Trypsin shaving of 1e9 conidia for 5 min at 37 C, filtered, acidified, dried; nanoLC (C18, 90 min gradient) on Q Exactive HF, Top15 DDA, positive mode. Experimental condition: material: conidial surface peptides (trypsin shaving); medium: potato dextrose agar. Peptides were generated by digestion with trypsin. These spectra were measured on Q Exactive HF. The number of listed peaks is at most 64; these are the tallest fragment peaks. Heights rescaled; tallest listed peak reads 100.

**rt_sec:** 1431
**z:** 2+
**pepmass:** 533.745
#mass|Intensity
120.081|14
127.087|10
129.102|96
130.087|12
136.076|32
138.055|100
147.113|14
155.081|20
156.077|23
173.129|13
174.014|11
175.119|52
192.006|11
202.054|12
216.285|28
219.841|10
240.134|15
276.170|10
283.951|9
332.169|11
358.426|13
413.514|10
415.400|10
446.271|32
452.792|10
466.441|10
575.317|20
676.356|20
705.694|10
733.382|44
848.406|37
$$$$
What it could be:
1) AM(ox)DGTEGLTR (confident, 99%)
Monoisotopic mass: 1065.4761 Da
Explained intensity: 33%
Precursor neutral mass: 1065.475 Da
Termini: one end was not made by the enzyme
Order not shown by the fragments: A1-M2, G7-L8
Fragment annotation: 155.081: b2-CH4SO, 175.119: y1, 276.170: y2, 446.271: y4, 575.317: y5, 676.356: y6, 733.382: y7, 848.406: y8